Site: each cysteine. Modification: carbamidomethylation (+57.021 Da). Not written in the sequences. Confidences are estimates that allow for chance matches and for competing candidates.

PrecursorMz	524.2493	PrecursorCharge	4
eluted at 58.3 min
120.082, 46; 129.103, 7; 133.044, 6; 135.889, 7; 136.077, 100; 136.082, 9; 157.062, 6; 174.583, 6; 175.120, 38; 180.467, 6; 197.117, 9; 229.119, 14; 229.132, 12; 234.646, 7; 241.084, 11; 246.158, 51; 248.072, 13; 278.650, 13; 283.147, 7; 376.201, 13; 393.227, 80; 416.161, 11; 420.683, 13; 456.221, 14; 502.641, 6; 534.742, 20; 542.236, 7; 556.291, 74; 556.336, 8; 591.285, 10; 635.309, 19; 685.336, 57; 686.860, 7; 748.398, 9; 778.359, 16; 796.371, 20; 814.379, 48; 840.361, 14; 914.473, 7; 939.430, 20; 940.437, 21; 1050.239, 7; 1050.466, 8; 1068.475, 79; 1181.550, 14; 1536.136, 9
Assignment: CSSVKYDVEIVEEYFAR
Probability correct: 0.99
Modified residues: only the fixed ones
Formula: C93H140N22O31S
Calculated mass: 2092.9776 Da
Precursor mass error: -4.5 ppm
Explained intensity: 82%
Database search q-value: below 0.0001
Measured neutral mass: 2092.968 Da
Assignments:
m/z 120.082: imm F
m/z 133.044: a1
m/z 136.077: imm Y
m/z 175.120: y1
m/z 197.117: y3^2
m/z 229.119: internal VE
m/z 229.132: y2-NH3
m/z 246.158: y2
m/z 248.072: b2
m/z 278.650: y4^2
m/z 376.201: y3-NH3
m/z 393.227: y3
m/z 416.161: b4-H2O
m/z 420.683: b7^2
m/z 534.742: b9^2
m/z 556.291: y4
m/z 591.285: b10^2
m/z 685.336: y5
m/z 796.371: y6-H2O
m/z 814.379: y6
m/z 840.361: b7
m/z 939.430: b8
m/z 940.437: b8 isotope
m/z 1050.466: b9-H2O
m/z 1068.475: b9
m/z 1181.550: b10

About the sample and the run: Proteins were proteolysed with trypsin. Acquisition details: instrument Orbitrap Exploris 480, fragmentation HCD.